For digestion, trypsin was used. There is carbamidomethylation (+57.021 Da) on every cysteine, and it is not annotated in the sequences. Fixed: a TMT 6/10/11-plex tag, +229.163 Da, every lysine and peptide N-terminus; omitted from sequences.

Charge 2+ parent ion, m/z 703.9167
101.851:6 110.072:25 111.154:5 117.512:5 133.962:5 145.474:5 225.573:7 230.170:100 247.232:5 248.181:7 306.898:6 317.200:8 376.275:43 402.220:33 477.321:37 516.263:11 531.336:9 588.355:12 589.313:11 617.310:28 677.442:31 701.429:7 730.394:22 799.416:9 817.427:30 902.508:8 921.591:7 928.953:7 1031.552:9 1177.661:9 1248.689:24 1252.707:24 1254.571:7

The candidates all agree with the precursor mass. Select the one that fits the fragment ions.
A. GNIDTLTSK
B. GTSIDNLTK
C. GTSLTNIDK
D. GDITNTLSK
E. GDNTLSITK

E, sequence GDNTLSITK.

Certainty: confident
Labelled peaks: [(376.275, "y1+"), (477.321, "y2+"), (677.442, "y4+"), (402.220, "b2+"), (516.263, "b3+"), (617.310, "b4+"), (730.394, "b5+"), (817.427, "b6+"), (1031.552, "b8+"), (799.416, "b6-H2O+"), (589.313, "a4+"), (230.170, "cleaved tag")]